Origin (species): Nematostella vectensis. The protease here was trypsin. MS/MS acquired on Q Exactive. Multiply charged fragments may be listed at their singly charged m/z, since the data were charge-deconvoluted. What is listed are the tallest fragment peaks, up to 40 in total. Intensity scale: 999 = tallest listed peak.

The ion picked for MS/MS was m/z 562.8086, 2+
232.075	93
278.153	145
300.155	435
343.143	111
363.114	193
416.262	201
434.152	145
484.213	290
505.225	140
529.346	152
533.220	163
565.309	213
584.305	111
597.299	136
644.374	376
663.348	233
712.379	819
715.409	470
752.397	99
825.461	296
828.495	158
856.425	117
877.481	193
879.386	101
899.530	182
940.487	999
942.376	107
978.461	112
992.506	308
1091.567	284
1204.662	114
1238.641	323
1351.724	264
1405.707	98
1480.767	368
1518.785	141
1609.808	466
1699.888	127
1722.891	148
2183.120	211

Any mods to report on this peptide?
Modifications to report: none.

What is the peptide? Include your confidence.
ALDIFNYLR, 99%

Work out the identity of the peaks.
300.155 -> b(3) | 565.309 -> y(4) | 712.379 -> y(5) | 825.461 -> y(6) | 940.487 -> y(7)

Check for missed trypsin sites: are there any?
No missed sites.

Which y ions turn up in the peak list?
y4, y5, y6 and y7.

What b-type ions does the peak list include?
b3.